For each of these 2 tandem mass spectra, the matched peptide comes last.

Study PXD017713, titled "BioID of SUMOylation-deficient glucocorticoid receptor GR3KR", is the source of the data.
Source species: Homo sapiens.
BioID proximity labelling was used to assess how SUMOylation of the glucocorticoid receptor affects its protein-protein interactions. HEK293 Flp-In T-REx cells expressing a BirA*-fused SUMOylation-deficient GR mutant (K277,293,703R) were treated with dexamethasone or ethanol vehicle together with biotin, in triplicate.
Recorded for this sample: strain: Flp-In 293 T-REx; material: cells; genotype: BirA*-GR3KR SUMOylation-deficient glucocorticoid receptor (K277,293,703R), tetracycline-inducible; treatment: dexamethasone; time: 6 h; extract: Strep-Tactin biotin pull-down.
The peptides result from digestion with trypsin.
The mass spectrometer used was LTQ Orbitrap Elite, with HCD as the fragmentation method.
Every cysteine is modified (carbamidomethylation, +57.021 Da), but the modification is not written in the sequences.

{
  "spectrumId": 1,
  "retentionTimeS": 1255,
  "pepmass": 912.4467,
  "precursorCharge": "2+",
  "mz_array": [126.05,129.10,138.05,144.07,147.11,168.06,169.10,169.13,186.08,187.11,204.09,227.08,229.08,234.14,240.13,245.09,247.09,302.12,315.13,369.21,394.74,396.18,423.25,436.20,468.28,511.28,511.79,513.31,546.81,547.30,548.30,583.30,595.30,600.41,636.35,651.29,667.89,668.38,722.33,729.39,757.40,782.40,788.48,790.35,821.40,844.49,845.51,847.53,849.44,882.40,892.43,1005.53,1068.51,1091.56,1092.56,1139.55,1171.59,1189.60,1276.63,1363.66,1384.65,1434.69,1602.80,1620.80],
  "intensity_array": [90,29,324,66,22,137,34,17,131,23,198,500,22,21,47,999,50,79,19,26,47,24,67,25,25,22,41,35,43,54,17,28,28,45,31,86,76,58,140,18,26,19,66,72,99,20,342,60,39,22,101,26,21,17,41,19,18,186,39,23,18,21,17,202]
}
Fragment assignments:
m/z 129.10: y1-18
m/z 138.05: oxonium HexNAc fragment
m/z 144.07: oxonium HexNAc fragment
m/z 147.11: y1
m/z 168.06: oxonium HexNAc-2H2O
m/z 169.10: b2-18
m/z 186.08: oxonium HexNAc-H2O
m/z 187.11: b2
m/z 204.09: oxonium HexNAc
m/z 234.14: y2
m/z 240.13: b3-18
m/z 369.21: internal-PSLA
m/z 436.20: y4
m/z 468.28: internal-PSLAV
m/z 595.30: y12(2+)
m/z 651.29: y6
m/z 722.33: y7
m/z 729.39: b8
m/z 782.40: b9-18
m/z 821.40: y8
m/z 892.43: y9
m/z 1005.53: y10
m/z 1092.56: y11
m/z 1171.59: y12-18
m/z 1189.60: y12
m/z 1276.63: y13
m/z 1363.66: y14
m/z 1434.69: y15
m/z 1620.80: Y0
Top candidate: VSASSPSLAVASQSDSK plus O-linked sugar of composition HexNAc1 (+203.079 Da), site not determined
Match confidence: probable, 90%
Lower-ranked matches: none

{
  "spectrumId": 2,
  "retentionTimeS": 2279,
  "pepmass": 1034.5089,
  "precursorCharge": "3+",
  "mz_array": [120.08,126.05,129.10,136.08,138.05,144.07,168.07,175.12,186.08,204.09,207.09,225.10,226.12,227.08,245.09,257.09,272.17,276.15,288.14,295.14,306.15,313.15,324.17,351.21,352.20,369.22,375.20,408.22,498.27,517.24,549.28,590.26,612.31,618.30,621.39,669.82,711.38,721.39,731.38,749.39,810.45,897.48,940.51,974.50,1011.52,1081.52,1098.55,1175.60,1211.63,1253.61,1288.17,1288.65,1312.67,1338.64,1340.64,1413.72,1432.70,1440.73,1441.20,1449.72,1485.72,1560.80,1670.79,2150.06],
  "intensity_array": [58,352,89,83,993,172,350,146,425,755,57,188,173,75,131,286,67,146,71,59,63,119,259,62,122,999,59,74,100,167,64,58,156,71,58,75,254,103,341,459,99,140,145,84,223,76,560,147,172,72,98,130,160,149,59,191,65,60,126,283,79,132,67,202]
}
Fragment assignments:
m/z 120.08: immonium F
m/z 136.08: immonium Y
m/z 138.05: oxonium HexNAc fragment
m/z 144.07: oxonium HexNAc fragment
m/z 168.07: oxonium HexNAc-2H2O
m/z 175.12: y1
m/z 186.08: oxonium HexNAc-H2O
m/z 204.09: oxonium HexNAc
m/z 207.09: b2-18
m/z 225.10: b2
m/z 226.12: internal-PQ
m/z 272.17: y2
m/z 295.14: internal-PQS-18
m/z 306.15: b3-18
m/z 313.15: internal-PQS
m/z 324.17: b3
m/z 351.21: y3-18
m/z 352.20: y3-17
m/z 369.22: y3
m/z 375.20: b7(2+)
m/z 498.27: y4
m/z 549.28: b5
m/z 590.26: internal-PQSNY
m/z 612.31: y5
m/z 618.30: b6-18
m/z 669.82: b12(2+)
m/z 711.38: y6
m/z 721.39: a7
m/z 731.38: b7-18
m/z 749.39: b7
m/z 810.45: y7
m/z 897.48: y8
m/z 974.50: b9
m/z 1011.52: y9
m/z 1081.52: y10-17
m/z 1098.55: y10
m/z 1175.60: b11
m/z 1211.63: y11
m/z 1312.67: y12
m/z 1338.64: b12
m/z 1413.72: y13
m/z 1449.72: Y0(2+)
m/z 1485.72: b13
m/z 1560.80: y14
m/z 1670.79: b15-17
m/z 2150.06: y19
Top candidate: HSVPQSLPQSNYFTTLSNSVVNEPPR + O-linked sugar of composition HexNAc1 (+203.079 Da) (site open)
Match confidence: probable, 90%
Lower-ranked matches: none